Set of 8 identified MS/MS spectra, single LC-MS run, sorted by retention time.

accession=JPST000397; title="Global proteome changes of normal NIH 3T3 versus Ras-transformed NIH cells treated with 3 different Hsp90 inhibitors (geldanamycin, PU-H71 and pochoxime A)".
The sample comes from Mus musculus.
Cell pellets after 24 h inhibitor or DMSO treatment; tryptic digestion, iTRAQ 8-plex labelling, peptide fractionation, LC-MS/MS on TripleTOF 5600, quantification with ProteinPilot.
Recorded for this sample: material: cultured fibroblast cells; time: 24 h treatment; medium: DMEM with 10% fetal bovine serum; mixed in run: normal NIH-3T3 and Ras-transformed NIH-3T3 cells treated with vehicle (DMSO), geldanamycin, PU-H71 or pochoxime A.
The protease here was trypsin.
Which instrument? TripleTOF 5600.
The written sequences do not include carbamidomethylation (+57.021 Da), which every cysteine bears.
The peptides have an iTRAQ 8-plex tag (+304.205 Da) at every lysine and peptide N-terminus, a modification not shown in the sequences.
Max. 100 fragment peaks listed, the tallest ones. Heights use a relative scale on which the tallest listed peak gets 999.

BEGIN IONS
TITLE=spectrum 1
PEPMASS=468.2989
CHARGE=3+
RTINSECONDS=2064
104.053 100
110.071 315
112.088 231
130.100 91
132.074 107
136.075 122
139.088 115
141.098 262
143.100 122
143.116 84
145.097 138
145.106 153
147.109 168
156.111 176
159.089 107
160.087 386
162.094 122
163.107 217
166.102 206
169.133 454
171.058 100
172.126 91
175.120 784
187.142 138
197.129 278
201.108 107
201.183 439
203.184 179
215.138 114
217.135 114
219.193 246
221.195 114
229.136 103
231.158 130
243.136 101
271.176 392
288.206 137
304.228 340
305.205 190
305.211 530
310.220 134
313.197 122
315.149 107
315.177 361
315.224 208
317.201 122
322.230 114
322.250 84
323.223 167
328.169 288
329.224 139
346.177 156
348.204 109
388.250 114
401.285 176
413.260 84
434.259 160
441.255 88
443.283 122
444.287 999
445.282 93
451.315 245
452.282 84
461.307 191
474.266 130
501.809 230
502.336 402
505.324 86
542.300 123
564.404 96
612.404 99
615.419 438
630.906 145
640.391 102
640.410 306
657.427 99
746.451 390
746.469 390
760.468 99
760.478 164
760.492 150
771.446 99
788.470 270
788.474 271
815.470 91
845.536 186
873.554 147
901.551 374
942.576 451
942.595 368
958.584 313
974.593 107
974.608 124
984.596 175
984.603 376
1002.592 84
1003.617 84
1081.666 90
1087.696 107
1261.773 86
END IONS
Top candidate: RPVMLTLLR
Est. probability: 0.99
Other possibilities: none found
From protein: E3 ubiquitin-protein ligase HUWE1 (Huwe1, Q7TMY8)
Measured neutral mass: 1401.875 Da
Peak labels:
imm. M: 104.053
imm. R-NH3: 112.088
y1: 175.120
b1++: 231.158
y2-NH3: 271.176
y2: 288.206
whole tag: 305.211
internal PVM: 328.169
b3++: 329.224
internal MLT: 346.177
y3: 401.285
internal PVML: 441.255
b1: 461.307
b6++: 501.809
y4: 502.336
internal PVMLT: 542.300
y5: 615.419
b3-NH3: 640.410
b3: 657.427
y6: 746.451
a4: 760.478
b4-NH3: 771.446
b4: 788.474
y7: 845.536
b5: 901.551
y8: 942.576
a6: 974.608
b6-H2O: 984.596
b6: 1002.592

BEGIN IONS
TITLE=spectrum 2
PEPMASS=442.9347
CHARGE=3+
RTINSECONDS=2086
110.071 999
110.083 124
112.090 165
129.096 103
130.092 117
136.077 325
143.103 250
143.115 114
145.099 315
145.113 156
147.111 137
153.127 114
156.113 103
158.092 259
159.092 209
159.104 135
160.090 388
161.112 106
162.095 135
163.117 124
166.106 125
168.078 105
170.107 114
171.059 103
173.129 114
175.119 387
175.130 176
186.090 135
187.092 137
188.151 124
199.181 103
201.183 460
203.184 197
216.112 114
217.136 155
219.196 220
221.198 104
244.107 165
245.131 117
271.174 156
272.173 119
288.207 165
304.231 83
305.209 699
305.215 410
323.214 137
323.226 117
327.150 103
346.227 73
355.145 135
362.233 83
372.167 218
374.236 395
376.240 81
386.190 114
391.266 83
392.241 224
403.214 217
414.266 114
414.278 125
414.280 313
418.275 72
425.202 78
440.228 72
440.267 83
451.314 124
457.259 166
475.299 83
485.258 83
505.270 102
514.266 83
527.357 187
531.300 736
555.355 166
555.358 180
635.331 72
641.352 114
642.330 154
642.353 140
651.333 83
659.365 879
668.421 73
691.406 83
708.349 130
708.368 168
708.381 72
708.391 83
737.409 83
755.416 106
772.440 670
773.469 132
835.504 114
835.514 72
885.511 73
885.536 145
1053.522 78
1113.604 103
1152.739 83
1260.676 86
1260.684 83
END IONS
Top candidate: HLLQGWLR
Est. probability: 0.99
Other possibilities: none found
From protein: Non-SMC condensin I complex, subunit G (Ncapg, E9PWG6)
Measured neutral mass: 1325.782 Da
Peak labels:
imm. H: 110.071
y1-NH3: 158.092
imm. W: 159.092
y1: 175.119
y2-NH3: 271.174
y2: 288.207
whole tag: 305.215
internal QGW: 372.167
a1: 414.278
y3-NH3: 457.259
a2: 527.357
y4: 531.300
b2: 555.355
y5-NH3: 642.330
y5: 659.365
y6-NH3: 755.416
y6: 772.440
b5-H2O: 835.514
y7: 885.536

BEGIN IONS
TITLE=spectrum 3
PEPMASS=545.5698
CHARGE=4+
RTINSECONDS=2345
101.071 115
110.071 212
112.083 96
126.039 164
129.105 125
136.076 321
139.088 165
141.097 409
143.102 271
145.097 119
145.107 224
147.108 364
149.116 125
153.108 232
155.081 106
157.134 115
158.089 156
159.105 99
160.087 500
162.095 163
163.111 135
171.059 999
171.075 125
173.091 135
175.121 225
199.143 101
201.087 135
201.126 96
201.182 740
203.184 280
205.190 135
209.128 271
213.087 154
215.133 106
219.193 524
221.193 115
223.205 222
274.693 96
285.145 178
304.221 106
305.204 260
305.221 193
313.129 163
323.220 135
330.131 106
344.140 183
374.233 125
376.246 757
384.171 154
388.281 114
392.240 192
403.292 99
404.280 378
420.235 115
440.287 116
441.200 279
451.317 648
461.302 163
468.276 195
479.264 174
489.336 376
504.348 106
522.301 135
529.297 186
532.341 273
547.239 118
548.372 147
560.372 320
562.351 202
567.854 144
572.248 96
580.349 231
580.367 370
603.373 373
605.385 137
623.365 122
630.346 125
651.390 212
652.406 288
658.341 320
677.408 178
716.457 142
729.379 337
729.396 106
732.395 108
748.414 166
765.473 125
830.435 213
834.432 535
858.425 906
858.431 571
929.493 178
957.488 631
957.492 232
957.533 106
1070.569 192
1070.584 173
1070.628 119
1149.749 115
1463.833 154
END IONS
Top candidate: VQALAEETAQNLKR
Est. probability: 0.90
Other possibilities: none found
From protein: Exocyst complex component 8 (Exoc8, Q6PGF7)
Measured neutral mass: 2178.250 Da
Peak labels:
imm. Q: 101.071
y1: 175.121
b1: 404.280
a2: 504.348
b2: 532.341
y7++: 567.854
b3: 603.373
y8-H2O++: 623.365
b4: 716.457
y10++: 732.395
y10: 1463.833

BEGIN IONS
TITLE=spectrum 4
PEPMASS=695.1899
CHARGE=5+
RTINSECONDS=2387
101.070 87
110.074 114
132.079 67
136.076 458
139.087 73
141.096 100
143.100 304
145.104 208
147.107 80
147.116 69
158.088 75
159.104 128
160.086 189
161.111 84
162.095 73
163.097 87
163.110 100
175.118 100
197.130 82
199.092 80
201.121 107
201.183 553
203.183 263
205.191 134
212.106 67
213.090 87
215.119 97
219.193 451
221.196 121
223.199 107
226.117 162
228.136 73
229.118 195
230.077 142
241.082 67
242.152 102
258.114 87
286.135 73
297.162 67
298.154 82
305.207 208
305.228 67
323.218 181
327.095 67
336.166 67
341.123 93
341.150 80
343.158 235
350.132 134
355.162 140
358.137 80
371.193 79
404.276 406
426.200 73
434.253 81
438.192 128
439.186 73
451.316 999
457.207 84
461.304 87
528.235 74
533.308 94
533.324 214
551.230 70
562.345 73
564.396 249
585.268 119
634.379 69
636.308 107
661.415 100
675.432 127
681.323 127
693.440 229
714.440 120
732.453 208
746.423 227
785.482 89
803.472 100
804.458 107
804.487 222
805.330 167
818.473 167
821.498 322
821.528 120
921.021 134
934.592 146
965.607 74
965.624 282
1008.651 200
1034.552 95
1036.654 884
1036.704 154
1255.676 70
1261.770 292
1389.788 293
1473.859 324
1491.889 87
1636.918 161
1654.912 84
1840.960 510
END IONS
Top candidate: VEKAPQETYADIGGLDNQIQEIK
Est. probability: 0.99
Other possibilities: none found
From protein: 26S proteasome regulatory subunit 4 (Psmc1, P62192)
Measured neutral mass: 3470.913 Da
Peak labels:
imm. Q: 101.070
imm. Y: 136.076
internal LDN: 343.158
internal YAD: 350.132
internal PQE: 355.162
internal IQE: 371.193
b1: 404.276
y1: 451.316
b2: 533.324
y2: 564.396
y3-H2O: 675.432
y3: 693.440
b8++: 746.423
y4-H2O: 803.472
y4-NH3: 804.487
y4: 821.498
y5: 934.592
b3: 965.624
b14++: 1034.552
b4: 1036.654
b6: 1261.770
b8-H2O: 1473.859
b8: 1491.889
b9-H2O: 1636.918
b9: 1654.912
b11: 1840.960

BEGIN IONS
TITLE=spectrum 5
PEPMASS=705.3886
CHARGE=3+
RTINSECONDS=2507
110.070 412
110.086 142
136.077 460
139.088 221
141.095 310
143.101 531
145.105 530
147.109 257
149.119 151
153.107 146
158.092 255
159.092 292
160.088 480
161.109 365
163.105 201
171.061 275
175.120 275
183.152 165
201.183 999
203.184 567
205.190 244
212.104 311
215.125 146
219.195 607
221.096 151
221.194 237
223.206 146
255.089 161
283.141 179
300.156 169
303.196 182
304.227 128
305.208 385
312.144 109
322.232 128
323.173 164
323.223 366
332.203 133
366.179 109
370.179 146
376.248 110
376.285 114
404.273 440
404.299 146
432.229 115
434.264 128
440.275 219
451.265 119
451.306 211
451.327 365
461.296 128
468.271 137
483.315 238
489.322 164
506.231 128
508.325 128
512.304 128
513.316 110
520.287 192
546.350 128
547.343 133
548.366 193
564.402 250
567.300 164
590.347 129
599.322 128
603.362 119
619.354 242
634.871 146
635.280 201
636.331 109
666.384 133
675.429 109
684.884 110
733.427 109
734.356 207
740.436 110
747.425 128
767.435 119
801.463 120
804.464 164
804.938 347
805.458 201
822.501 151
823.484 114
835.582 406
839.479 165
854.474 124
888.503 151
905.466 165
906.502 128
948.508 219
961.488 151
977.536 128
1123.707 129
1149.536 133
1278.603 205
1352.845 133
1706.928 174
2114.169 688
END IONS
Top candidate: VKEGMNIVEAMER
Est. probability: 0.90
Other possibilities: none found
From protein: Peptidyl-prolyl cis-trans isomerase A (Ppia, P17742)
Measured neutral mass: 2113.144 Da
Peak labels:
y1-NH3: 158.092
y1: 175.120
a1: 376.285
b1: 404.273
b3++: 483.315
y4: 506.231
y5: 635.280
y6: 734.356
b8++: 740.436
y8: 961.488
y10: 1149.536
y11: 1278.603

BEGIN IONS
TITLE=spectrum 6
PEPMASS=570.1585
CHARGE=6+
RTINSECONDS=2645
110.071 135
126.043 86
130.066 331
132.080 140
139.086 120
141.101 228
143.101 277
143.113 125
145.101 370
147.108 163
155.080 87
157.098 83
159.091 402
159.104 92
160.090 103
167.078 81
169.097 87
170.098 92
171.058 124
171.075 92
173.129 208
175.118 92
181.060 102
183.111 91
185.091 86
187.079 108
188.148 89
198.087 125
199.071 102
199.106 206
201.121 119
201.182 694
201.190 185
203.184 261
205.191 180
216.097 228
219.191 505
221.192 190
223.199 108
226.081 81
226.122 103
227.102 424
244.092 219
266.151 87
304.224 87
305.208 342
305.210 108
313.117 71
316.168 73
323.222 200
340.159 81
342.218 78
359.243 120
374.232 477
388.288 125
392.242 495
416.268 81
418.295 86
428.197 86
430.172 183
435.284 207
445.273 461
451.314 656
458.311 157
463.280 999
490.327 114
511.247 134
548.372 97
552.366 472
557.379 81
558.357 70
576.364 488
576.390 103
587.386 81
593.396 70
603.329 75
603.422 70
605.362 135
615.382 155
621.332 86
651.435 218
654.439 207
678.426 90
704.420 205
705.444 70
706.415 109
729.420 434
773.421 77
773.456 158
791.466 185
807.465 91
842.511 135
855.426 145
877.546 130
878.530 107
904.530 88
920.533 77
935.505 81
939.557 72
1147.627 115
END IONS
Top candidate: SALQSINEWASQTTDGKLPEVTK
Est. probability: 0.90
Other possibilities: none found
From protein: Serpin H1 (Serpinh1, P19324)
Measured neutral mass: 3414.907 Da
Peak labels:
imm. W: 159.091
whole tag: 305.210
b1: 392.242
internal NEW: 430.172
a2: 435.284
b2-H2O: 445.273
y1: 451.314
b2: 463.280
a3: 548.372
y2: 552.366
b3-H2O: 558.357
b3: 576.364
y3: 651.435
b4: 704.420
b5-H2O: 773.456
b5: 791.466
y5: 877.546
b6: 904.530
b8: 1147.627

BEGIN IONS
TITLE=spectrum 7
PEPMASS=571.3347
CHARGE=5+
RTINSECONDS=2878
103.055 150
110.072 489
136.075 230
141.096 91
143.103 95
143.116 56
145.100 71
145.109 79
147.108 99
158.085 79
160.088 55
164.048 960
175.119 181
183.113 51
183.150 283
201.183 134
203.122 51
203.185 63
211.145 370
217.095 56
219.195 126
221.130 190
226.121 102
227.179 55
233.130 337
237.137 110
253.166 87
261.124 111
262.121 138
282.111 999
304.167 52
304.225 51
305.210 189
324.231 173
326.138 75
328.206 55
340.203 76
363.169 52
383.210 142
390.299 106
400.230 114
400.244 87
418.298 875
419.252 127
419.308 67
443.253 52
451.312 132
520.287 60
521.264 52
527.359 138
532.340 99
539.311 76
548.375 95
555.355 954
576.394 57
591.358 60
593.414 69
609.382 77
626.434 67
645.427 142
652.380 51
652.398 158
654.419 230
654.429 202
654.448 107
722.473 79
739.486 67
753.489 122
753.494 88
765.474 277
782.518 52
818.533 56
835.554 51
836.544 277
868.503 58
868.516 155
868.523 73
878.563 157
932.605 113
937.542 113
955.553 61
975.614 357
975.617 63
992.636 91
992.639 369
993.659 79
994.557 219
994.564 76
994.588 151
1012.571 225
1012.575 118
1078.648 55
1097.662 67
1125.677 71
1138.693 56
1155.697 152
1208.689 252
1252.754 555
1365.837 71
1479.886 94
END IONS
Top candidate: IHVVDSGLTFNLPYPLILRPQR
Est. probability: 0.99
Other possibilities: none found
From protein: Cytosolic phospholipase A2 (Pla2g4a, P47713)
Measured neutral mass: 2851.637 Da
Peak labels:
imm. H: 110.072
imm. Y: 136.075
y1: 175.119
internal LP-CO: 183.150
internal LP: 211.145
internal PQ: 226.121
internal PY-CO: 233.130
internal HV: 237.137
internal PY: 261.124
internal FN: 262.121
internal PLI: 324.231
internal TFN: 363.169
y3-NH3: 383.210
a1: 390.299
y3: 400.230
b1: 418.298
a2: 527.359
y4-NH3: 539.311
b2: 555.355
internal PLILR: 593.414
a3: 626.434
y5-NH3: 652.380
b3: 654.429
b4: 753.494
y6-NH3: 765.474
b5: 868.523
y7-NH3: 878.563
b6-H2O: 937.542
b6: 955.553
y8-NH3: 975.614
y8: 992.636
b7-H2O: 994.564
b7: 1012.571
a8: 1097.662
b8: 1125.677
y9-NH3: 1138.693
y9: 1155.697
b9-H2O: 1208.689
y10: 1252.754
y11: 1365.837
y12: 1479.886

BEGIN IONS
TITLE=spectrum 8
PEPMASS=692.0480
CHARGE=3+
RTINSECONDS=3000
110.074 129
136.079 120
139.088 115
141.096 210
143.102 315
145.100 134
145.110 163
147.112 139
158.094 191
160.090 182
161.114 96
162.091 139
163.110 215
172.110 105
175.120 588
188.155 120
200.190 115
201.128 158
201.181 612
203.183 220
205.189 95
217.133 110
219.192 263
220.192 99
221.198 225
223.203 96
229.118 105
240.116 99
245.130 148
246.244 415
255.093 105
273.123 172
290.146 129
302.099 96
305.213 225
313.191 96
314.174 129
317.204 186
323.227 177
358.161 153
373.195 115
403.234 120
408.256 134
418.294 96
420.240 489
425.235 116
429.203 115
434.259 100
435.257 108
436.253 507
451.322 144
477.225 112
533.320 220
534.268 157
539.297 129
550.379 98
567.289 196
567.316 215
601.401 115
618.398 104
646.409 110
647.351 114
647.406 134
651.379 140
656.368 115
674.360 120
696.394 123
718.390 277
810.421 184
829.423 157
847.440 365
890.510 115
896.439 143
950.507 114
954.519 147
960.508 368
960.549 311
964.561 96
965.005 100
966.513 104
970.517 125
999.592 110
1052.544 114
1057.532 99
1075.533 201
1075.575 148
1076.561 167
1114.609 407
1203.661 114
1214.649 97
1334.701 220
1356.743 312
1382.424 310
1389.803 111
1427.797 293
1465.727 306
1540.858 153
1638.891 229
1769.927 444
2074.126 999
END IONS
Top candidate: MMKDLEALMLDR
Est. probability: 0.99
Other possibilities: none found
From protein: Phosphoglucomutase-1 (Pgm1, Q9D0F9)
Measured neutral mass: 2073.122 Da
Peak labels:
y1-NH3: 158.094
y1: 175.120
y2-NH3: 273.123
y2: 290.146
whole tag: 305.213
internal DLE: 358.161
y3: 403.234
a1: 408.256
b1: 436.253
y4: 534.268
a2: 539.297
b2: 567.289
y5: 647.351
y6: 718.390
y7-H2O: 829.423
y7: 847.440
b11++: 950.507
y8: 960.508
b3: 999.592
y9-H2O: 1057.532
y9: 1075.533
b4: 1114.609
b6: 1356.743
b7: 1427.797
b8: 1540.858
y11: 1638.891
precursor: 2074.126